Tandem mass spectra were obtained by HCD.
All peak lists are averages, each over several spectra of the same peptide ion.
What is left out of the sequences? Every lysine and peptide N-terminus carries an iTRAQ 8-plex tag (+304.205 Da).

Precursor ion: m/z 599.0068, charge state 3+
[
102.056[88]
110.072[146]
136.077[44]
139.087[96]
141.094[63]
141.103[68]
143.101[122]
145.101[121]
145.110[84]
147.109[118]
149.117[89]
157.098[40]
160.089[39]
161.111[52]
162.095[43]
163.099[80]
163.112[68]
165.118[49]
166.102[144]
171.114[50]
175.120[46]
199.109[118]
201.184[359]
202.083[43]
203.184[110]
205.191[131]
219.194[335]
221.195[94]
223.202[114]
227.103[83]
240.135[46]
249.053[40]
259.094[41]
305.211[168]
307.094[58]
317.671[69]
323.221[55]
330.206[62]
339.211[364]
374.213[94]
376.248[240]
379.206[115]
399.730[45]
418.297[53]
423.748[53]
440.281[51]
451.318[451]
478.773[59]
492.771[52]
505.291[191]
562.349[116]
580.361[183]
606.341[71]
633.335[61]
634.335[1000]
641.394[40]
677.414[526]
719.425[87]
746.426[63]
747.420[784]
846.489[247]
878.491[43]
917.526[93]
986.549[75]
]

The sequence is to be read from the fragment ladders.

The precursor ion (m/z 599.0068, charge 3+) has a neutral mass of 1793.999 Da.

The y ions, taken from the C-terminus, build up from water plus a proton (19.018):
y1 451.318: +432.300 = K(+304.21)
y2 580.361: +129.043 = E
y3 677.414: +97.053 = P
y5 878.491: +201.077 = a gap (could be N + S, in either order)
Spacing between the final y ion and MH+: 916.51 = residues left unassigned

b series, reading in from the N-terminus, initial value a proton (1.007):
b1 376.248: +375.241 = A with the terminal +304.21
b2 505.291: +129.043 = E
b3 634.335: +129.044 = E
b4 747.420: +113.085 = L/I
b5 846.489: +99.069 = V
b6 917.526: +71.037 = A

Together the steps give AEELVA<gap 201.077>PEK, with each open stretch written as its mass. I and L are not distinguished.

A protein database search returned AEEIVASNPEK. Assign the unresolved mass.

The gap of 201.077 is SN, calculated 201.075.
The whole peptide comes to 1793.998 Da, against 1793.999 measured.

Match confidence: very high
Annotation: 634.335 (b3); 747.420 (b4); 677.414 (y3); 451.318 (y1); 339.211 (y3²⁺); 846.489 (b5); 376.248 (b1); 505.291 (b2); 580.361 (y2); 305.211 (cleaved tag); 199.109 (internal-PE-CO); 562.349 (y2-H2O); 917.526 (b6); 102.056 (immonium E); 719.425 (a4); 227.103 (internal-PE); 986.549 (b7-H2O); 606.341 (a3); 330.206 (y3-H2O²⁺); 171.114 (internal-VA); 878.491 (y5); 202.083 (internal-SN); 259.094 (internal-EE)